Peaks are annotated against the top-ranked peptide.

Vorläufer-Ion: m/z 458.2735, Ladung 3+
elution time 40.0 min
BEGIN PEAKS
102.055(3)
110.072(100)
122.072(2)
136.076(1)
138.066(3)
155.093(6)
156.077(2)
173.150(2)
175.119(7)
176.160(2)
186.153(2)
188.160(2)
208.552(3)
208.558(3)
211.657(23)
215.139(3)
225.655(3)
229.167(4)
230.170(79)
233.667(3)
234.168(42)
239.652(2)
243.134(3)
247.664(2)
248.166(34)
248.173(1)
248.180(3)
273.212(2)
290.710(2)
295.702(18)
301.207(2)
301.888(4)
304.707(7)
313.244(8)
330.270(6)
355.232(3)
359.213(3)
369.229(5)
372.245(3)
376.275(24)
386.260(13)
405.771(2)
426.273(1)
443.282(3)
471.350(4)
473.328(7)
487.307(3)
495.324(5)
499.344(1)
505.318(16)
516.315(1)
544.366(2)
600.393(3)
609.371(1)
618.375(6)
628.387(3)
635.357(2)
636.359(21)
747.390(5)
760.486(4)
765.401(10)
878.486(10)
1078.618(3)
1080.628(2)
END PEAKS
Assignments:
mz,ion
376.275,y1
505.318,y2
636.359,y3
765.401,y4
878.486,y5
618.375,y6²⁺
495.324,b2
248.166,b2²⁺
304.707,b3²⁺
369.229,b4²⁺
487.307,y2-H2O
747.390,y4-H2O
609.371,y6-H2O²⁺
239.652,b2-NH3²⁺
295.702,b3-H2O²⁺
215.139,int LE-CO
243.134,int LE
471.350,int K[TMT6plex]L
600.393,int K[TMT6plex]LE
102.055,E immonium
110.072,H immonium
230.170,intact tag
Hits:
1) HK[TMT6plex]LEMEK[TMT6plex] (prob. 99%)
Modified residues: a TMT 6/10/11-plex tag on K2 and a TMT 6/10/11-plex tag on K7
Molecular formula: C55[13C]8H107N13[15N]2O16S
Error: +2.7 ppm
Bond coverage: 6 of 6
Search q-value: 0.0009
Source protein: Nexilin (Nexn, Q7TPW1)
Location: 330-336
Protein's organism: Mus musculus
Order not shown by the fragments: none

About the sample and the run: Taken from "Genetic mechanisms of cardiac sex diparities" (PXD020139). The sample material stems from Mus musculus. Sample details: material: heart; mixed conditions: sexes and strains or genotypes in one TMT set; fraction: 3. Enzyme used for proteolysis: trypsin. Note that the data were acquired on Q Exactive HF with HCD fragmentation.